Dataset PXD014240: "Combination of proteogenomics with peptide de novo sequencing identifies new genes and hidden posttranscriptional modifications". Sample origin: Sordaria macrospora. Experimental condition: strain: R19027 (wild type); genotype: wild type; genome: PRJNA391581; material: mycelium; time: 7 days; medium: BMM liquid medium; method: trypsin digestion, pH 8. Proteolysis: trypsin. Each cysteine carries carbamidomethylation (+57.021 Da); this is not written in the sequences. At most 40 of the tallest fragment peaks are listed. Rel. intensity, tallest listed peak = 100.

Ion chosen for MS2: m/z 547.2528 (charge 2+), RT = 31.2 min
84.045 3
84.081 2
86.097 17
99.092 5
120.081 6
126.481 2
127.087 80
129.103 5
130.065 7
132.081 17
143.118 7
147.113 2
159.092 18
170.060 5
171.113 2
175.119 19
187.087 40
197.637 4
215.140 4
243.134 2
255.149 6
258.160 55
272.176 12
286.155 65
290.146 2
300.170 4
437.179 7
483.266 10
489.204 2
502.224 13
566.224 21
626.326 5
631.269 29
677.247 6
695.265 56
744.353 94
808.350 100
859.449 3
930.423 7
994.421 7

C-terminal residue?
That is arginine (R).

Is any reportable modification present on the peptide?
The answer is yes: oxidation on M6.

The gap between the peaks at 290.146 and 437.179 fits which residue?
The peaks are 147.033 apart, matching methionine (M) with oxidation with residue mass 147.035.

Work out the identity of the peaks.
175.119 is y1 +R; 290.146 is y2 +D; 437.179 is y3 +M(+15.99); 566.224 is y4 +E; 695.265 is y5 +E; 808.350 is y6 +L; 994.421 is y7 +W; 286.155 is b2 +VW; 502.224 is y4-64; 631.269 is y5-64; 744.353 is y6-64; 489.204 is y7-17^2+; 258.160 is a2; 215.140 is int(LE-28); 243.134 is int(LE); 272.176 is int(WL-28); 300.170 is int(WL); 84.045 is Imm-E-18; 86.097 is Imm-L/I; 159.092 is Imm-W

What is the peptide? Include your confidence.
{"VWLEEM(+15.99)DR": 0.99}

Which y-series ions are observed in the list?
y1, y2, y3, y4, y5, y6 and y7.